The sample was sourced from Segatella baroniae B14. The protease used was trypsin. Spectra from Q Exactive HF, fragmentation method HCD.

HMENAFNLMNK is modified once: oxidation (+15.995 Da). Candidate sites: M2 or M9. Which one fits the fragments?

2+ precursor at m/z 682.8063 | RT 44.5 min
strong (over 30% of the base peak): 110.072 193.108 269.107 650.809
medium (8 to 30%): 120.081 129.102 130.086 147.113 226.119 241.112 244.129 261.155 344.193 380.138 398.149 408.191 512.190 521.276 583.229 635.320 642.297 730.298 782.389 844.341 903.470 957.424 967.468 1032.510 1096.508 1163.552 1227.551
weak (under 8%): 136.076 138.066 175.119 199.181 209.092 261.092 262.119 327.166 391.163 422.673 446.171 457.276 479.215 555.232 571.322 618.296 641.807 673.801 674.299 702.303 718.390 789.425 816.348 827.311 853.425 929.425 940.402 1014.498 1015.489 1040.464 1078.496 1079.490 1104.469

On the basis of b2 at 269.107, b7 at 844.341 and y9 at 1096.508, the site that fits is M9, not M2. Localized to M9: HMENAFNLM[Oxidation]NK.

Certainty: confident, 99%
Identified fragments: 110.072 [Imm-H], 120.081 [Imm-F], 129.102 [y1-H2O], 130.086 [y1-NH3], 147.113 [y1], 241.112 [a2], 244.129 [y2-NH3], 261.092 [ME internal], 261.155 [y2], 262.119 [FN internal], 269.107 [b2], 344.193 [y3-CH4SO], 380.138 [b3-H2O], 391.163 [y3-NH3], 398.149 [b3], 408.191 [y3], 422.673 [b7^2], 446.171 [MENA internal], 457.276 [y4-CH4SO], 479.215 [b8^2], 512.190 [b4], 521.276 [y4], 555.232 [a5], 571.322 [y5-CH4SO], 583.229 [b5], 618.296 [y5-NH3], 635.320 [y5], 650.809 [p-CH4SO^2], 673.801 [p-H2O^2], 674.299 [p-NH3^2], 702.303 [a6], 718.390 [y6-CH4SO], 730.298 [b6], 782.389 [y6], 789.425 [y7-CH4SO], 816.348 [a7], 827.311 [b7-NH3], 844.341 [b7], 853.425 [y7], 903.470 [y8-CH4SO], 929.425 [a8], 940.402 [b8-NH3], 957.424 [b8], 967.468 [y8], 1032.510 [y9-CH4SO], 1040.464 [b9-CH4SO], 1078.496 [y9-H2O], 1079.490 [y9-NH3], 1096.508 [y9], 1104.469 [b9], 1163.552 [y10-CH4SO], 1227.551 [y10]